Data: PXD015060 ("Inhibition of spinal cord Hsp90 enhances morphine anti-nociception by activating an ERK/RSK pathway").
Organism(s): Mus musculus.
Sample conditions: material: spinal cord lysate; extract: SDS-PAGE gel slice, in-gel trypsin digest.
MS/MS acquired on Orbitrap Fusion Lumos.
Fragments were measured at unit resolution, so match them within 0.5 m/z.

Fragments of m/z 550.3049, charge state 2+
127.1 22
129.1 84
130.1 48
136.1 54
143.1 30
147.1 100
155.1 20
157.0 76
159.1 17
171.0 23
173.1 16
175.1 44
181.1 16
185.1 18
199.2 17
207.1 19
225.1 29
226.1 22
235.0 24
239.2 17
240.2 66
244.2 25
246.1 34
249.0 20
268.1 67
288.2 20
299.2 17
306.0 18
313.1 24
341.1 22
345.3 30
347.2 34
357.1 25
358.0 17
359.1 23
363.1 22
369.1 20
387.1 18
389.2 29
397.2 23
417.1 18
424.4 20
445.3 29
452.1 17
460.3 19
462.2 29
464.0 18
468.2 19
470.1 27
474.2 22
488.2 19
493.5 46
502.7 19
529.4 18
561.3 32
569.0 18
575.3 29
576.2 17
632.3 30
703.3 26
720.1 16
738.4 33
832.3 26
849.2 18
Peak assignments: y1+ +K 147.1; y2+ +P 244.2; y3+ +T 345.3; y4+ +E 474.2; y5+ +T 575.3; y5++ 288.2; y7+ +KE 832.3; b2+ +K[Acetyl]P 268.1; y1-H2O+ 129.1; b6-NH3+ 738.4; a1+ 143.1; a2+ 240.2
Peptide: K[Acetyl]PKETETPK (prob. 98%)
Mods: acetylation on K1
Calculated monoisotopic mass: 1098.5921 Da
Neutral mass: 1098.595 Da